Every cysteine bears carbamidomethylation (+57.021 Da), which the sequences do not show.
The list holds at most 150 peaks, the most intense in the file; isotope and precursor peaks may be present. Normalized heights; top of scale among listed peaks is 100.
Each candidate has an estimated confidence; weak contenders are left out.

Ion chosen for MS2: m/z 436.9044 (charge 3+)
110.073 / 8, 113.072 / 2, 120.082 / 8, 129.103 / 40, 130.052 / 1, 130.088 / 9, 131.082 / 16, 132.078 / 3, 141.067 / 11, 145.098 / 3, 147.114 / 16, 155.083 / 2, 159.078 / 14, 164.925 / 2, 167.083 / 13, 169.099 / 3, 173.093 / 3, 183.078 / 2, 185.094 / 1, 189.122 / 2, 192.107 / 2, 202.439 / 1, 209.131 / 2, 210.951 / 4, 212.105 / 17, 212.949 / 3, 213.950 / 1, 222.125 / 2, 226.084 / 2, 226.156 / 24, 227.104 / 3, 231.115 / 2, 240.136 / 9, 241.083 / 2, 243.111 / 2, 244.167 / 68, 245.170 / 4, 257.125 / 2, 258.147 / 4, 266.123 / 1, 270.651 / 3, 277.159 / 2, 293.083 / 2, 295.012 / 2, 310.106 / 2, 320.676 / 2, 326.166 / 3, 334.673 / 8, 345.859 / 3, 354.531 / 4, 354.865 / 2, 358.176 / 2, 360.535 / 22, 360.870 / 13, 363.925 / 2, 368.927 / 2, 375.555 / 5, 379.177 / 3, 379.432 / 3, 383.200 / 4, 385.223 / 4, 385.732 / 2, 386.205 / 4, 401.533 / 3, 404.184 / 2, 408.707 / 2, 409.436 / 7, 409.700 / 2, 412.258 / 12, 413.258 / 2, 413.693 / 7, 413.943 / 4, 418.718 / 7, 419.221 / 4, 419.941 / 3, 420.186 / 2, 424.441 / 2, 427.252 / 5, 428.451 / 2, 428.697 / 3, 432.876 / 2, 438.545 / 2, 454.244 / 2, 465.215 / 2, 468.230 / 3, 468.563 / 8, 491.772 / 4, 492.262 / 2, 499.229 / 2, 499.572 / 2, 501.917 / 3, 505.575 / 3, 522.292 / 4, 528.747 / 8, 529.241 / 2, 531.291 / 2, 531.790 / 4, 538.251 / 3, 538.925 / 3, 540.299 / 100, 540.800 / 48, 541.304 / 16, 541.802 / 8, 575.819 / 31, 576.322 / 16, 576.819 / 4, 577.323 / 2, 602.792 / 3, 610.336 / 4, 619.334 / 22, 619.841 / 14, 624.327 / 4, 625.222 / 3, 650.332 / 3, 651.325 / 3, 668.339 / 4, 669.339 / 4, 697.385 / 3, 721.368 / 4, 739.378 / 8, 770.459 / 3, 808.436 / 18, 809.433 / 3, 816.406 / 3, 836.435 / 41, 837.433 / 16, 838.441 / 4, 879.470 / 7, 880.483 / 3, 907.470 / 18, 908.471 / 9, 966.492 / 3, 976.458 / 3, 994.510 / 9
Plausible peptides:
  ASAPERTPSPAPK (confidence 99%)
Mods: none
Elemental formula: C56H93N17O19
Monoisotopic mass: 1307.6834 Da
Precursor mass error: +6.1 ppm
Matched intensity: 59%
Backbone bonds with an ion: 9 of 12
Fragment matches:
540.299  y10²⁺
244.167  y2
540.800  y10²⁺ iso1
129.103  y1-H2O
575.819  y11²⁺
226.156  y2-H2O
619.334  y12²⁺
360.535  y10³⁺
212.105  b3-H2O
147.114  y1
541.304  y10²⁺ iso2
576.322  y11²⁺ iso1
131.082  a2
159.078  b2
619.841  y12²⁺ iso1
167.083  internal PS-H2O
360.870  y10³⁺ iso1
412.258  y4
141.067  b2-H2O
994.510  b10
130.088  y1-NH3
541.802  y10²⁺ iso3
427.252  y8²⁺
531.790  y10-NH3²⁺
668.339  internal PERTPS
576.819  y11²⁺ iso2
245.170  y2 iso1
491.772  y9²⁺
227.104  internal PE
169.099  internal AP
577.323  y11²⁺ iso3
531.291  y10-H2O²⁺
454.244  internal APER
413.258  y4 iso1
185.094  internal PS

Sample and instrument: Material from Homo sapiens was analysed. enzyme=trypsin. Peptide fragmentation: HCD.